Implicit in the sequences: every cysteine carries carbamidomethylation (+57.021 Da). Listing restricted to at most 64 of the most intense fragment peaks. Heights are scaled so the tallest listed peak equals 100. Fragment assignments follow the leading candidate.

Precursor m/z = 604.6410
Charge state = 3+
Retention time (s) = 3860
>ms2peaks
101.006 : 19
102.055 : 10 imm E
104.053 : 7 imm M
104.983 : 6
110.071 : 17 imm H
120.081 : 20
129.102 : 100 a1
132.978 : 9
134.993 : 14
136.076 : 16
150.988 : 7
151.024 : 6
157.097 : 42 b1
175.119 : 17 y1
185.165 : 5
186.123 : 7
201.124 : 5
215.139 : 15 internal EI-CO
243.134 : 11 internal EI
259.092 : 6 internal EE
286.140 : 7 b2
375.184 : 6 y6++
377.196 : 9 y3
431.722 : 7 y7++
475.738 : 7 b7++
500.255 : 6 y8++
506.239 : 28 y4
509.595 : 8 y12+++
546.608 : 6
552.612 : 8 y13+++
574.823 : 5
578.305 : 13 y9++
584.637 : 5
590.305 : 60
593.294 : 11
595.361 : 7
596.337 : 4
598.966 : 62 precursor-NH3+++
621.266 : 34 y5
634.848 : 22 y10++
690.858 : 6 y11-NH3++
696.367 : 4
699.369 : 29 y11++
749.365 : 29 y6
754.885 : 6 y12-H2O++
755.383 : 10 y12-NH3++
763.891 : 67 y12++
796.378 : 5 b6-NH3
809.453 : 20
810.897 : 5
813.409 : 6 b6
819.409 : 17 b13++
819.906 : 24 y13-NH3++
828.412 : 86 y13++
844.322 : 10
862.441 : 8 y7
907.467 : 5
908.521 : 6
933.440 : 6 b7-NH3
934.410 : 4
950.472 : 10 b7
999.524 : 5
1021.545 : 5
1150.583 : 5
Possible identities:
  [Carbamyl]-LEEEIRHLKDEMAR - 99%
Calculated mass: 1810.8996 Da; Observed mass: 1810.901 Da

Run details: The sample under study is from Homo sapiens. Sample conditions: run type: fraction series; material: ureter tissue; clinical group: healthy; extract: whole tissue protein extract, OFFGel isoelectric focusing prefractionation, tryptic digest; method: Q Exactive, 120 min reversed-phase gradient, DDA; fraction: OFFGel fraction 3. The protein sample was treated with trypsin for digestion. The fragments were produced by HCD.